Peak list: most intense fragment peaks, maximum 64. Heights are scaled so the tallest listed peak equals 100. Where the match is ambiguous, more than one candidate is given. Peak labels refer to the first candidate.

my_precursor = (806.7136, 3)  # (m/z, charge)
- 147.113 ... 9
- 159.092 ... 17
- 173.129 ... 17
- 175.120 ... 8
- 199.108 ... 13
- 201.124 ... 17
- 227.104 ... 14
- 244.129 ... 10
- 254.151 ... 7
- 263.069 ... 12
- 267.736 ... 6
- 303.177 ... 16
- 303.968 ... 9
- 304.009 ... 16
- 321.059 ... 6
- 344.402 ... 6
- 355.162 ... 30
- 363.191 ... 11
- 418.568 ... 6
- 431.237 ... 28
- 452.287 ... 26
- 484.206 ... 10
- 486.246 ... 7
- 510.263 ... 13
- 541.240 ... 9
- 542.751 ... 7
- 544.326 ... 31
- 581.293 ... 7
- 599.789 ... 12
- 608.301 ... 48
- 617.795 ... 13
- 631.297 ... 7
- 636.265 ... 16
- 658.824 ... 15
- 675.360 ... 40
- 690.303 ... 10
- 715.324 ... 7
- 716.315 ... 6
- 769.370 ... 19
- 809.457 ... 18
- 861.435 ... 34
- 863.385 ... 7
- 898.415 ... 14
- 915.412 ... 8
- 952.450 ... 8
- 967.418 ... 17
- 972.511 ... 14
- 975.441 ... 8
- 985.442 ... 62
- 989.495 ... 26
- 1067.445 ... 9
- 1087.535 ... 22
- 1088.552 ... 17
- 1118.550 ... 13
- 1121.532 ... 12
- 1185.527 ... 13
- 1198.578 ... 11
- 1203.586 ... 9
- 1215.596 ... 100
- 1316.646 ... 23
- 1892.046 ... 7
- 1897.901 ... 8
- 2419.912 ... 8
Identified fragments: 175.120 is y1; 303.177 is y2; 431.237 is y3; 544.326 is y4; 675.360 is y5; 861.435 is y6; 989.495 is y7; 1118.550 is y8; 1215.596 is y9; 608.301 is y9^2; 1316.646 is y10; 658.824 is y10^2; 201.124 is b2; 715.324 is b8; 1198.578 is y9-NH3; 599.789 is y9-NH3^2; 254.151 is b3-H2O; 1185.527 is b13-H2O; 173.129 is a2; 199.108 is int(TP); 227.104 is int(PE); 355.162 is int(PEQ); 541.240 is int(PEQW); 159.092 is imm W
Call: VTADGEAANSSVTPEQWMLQQR
Assignment confidence: confident, 99%
Calculated mass: 2417.1281 Da; Precursor error: -3.8 ppm; Explained intensity: 53%; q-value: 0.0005; Source protein: P-type phospholipid transporter (abca4b, F1R045); Position in protein: 1328-1349; Observed mass: 2417.119 Da; Residues the ladder does not order: V1-T2, A3-A8, N9-V12

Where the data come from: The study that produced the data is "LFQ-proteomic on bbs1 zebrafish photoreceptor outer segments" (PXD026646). The sample was obtained from Danio rerio. Study of the role of Bbs1/BBSome in zebrafish photoreceptor outer segment protein composition. Outer segments were mechanically isolated and sucrose-gradient enriched from adult (5 month) zygotic bbs1 mutants and wild-type sibling controls (4 pooled samples each) and analysed by label-free quantitative proteomics. Sample conditions: material: photoreceptor outer segments (retina); genotype: bbs1 knockout; time: adult, 5 months; extract: sucrose gradient enriched outer segments. Proteolysis: trypsin. Note that the data were acquired on Q Exactive HF with HCD fragmentation.